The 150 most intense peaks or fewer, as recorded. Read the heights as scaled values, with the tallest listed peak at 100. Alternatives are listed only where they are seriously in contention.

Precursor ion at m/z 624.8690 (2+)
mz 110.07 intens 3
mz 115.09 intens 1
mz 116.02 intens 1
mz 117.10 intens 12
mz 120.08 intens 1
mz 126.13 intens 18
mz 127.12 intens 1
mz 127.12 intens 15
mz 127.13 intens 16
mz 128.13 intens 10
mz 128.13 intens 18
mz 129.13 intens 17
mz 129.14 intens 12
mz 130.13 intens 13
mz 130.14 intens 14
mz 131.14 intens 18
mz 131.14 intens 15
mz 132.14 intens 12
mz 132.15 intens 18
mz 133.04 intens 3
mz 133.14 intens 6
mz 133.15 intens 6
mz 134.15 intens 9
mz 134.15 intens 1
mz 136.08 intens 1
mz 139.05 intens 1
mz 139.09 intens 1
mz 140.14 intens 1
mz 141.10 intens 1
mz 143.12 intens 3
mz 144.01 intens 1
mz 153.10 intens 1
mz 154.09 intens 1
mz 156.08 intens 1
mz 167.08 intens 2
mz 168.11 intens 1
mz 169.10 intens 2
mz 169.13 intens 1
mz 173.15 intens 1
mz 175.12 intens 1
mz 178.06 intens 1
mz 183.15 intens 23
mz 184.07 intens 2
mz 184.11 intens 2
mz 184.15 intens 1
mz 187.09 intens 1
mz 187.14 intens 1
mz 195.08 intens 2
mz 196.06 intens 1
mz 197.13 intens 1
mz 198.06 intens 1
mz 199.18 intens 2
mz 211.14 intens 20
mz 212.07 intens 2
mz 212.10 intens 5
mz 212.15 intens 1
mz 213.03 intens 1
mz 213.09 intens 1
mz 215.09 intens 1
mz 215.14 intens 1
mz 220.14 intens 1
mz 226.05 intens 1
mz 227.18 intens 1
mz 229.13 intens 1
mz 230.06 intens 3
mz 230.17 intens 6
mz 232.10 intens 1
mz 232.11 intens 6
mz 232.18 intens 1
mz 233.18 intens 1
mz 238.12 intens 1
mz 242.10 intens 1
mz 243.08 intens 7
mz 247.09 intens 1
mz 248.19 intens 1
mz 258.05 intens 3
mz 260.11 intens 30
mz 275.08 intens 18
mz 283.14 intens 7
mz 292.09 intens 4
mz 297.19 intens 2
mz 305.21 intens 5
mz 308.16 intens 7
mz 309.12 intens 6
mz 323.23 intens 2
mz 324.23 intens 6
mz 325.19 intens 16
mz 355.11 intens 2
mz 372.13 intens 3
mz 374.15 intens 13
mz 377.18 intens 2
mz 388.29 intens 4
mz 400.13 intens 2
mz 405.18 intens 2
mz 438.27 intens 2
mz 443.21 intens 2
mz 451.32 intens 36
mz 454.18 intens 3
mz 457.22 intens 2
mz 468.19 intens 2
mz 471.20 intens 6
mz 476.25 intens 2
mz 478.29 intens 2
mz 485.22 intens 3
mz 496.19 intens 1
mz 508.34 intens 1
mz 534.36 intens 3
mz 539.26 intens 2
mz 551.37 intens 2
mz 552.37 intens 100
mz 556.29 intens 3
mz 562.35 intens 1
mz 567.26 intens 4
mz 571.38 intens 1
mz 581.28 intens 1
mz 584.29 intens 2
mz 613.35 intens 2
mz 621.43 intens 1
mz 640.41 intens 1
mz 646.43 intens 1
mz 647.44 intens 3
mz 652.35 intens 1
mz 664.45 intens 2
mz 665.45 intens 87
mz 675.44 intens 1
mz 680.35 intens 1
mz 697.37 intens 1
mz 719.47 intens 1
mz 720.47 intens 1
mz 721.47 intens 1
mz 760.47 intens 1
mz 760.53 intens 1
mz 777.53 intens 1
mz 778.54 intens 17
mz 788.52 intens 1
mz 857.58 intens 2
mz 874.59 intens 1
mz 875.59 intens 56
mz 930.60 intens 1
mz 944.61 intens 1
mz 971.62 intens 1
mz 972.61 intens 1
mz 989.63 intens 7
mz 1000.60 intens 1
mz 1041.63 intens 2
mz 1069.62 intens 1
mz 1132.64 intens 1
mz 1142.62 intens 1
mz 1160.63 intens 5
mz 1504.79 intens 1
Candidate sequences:
- VC(+57.02)NPIITK(+304.21) | 99%
PTMs: carbamidomethylation on C2 and a TMTpro tag on K8 | Formula: C49[13C]7H98N12[15N]2O15S | Calculated mass: 1247.7232 Da | Precursor error: +0.2 ppm | Explained intensity: 83% | Residues whose order the peaks leave open: V1-C2
Interpreted peaks: 126.13 is tag reporter, 127.12 is tag reporter, 127.12 is tag reporter, 127.13 is tag reporter, 128.13 is tag reporter, 128.13 is tag reporter, 129.13 is tag reporter, 129.14 is tag reporter, 130.13 is tag reporter, 130.14 is tag reporter, 131.14 is tag reporter, 131.14 is tag reporter, 132.14 is tag reporter, 132.15 is tag reporter, 133.04 is C(cam) immonium, 133.14 is tag reporter, 133.15 is tag reporter, 134.15 is tag reporter, 134.15 is tag reporter, 183.15 is internal PI-CO, 184.11 is internal NP-CO, 184.15 is internal PI-CO M+1, 187.14 is internal IT-CO, 197.13 is internal IT-H2O, 199.18 is internal II-CO, 211.14 is internal PI, 212.10 is internal NP, 212.15 is internal PI M+1, 215.14 is internal IT, 227.18 is internal II, 232.11 is a2, 242.10 is b2-H2O, 247.09 is internal C(+57.02)N-CO, 260.11 is b2, 275.08 is internal C(+57.02)N, 305.21 is intact tag, 324.23 is internal PII, 325.19 is internal NPI, 372.13 is internal C(+57.02)NP, 374.15 is b3, 438.27 is internal NPII, 443.21 is a4, 451.32 is y1, 454.18 is b4-NH3, 471.20 is b4, 485.22 is internal C(+57.02)NPI, 534.36 is y2-H2O, 552.37 is y2, 556.29 is a5, 567.26 is b5-NH3, 584.29 is b5, 647.44 is y3-H2O, 665.45 is y3, 680.35 is b6-NH3, 697.37 is b6, 760.53 is y4-H2O, 778.54 is y4, 857.58 is y5-H2O, 875.59 is y5, 971.62 is y6-H2O, 972.61 is y6-NH3, 989.63 is y6, 1132.64 is y7-NH3

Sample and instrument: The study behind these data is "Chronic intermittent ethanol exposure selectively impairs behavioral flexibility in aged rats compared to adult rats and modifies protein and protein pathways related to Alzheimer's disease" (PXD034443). Sample from Rattus norvegicus. Recorded for this sample: material: hippocampus; time: young adult (8 weeks old at start); tmt mix: ethanol gavage and water gavage rats; fraction: 3. Proteins were proteolysed with trypsin. The experiment used Q Exactive HF as its mass spectrometer.